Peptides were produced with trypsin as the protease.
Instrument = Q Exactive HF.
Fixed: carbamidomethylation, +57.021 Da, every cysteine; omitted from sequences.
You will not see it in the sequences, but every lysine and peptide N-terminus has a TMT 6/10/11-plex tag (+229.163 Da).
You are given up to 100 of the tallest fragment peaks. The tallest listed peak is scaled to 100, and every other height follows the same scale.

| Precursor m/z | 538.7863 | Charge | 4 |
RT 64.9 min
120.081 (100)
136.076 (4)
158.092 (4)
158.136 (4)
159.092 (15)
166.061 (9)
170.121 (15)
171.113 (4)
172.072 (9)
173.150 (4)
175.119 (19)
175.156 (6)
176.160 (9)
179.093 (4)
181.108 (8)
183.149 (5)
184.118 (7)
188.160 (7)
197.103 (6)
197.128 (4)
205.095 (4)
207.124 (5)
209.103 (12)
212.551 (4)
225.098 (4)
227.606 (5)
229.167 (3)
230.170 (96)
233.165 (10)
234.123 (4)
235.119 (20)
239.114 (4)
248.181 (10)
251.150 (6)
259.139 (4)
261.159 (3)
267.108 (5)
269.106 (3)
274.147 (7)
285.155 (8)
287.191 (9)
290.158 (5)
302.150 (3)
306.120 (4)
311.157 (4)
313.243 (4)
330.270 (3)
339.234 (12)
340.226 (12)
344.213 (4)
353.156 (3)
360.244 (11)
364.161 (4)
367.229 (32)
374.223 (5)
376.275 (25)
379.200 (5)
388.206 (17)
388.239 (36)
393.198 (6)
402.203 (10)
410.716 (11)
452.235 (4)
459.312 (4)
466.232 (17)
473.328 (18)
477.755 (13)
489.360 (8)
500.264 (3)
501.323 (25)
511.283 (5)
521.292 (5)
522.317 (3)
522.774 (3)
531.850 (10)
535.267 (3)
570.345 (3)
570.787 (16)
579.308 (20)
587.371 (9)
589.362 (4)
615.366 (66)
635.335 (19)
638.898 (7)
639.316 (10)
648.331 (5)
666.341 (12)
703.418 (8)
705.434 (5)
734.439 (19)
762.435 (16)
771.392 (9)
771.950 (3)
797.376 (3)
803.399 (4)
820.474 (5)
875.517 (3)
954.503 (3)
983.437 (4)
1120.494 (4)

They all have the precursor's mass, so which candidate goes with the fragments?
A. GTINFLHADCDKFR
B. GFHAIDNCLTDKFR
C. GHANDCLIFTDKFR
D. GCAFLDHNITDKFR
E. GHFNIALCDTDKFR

The answer is A, GTINFLHADCDKFR. b and y ions matched to peaks: 13 for A, 3 for B, 3 for C, 3 for D and 4 for E.

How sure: probable
What each peak is: imm. F = 120.081, y1-NH3 = 158.092, y1 = 175.119, tag ion = 230.170, b1 = 287.191, y3²⁺ = 340.226, a2 = 360.244, b2 = 388.239, a3 = 473.328, y5²⁺ = 477.755, b3 = 501.323, y6²⁺ = 535.267, y7²⁺ = 570.787, a4 = 587.371, b4 = 615.366, y8²⁺ = 639.316, a5 = 734.439, b5 = 762.435, b6 = 875.517, y5 = 954.503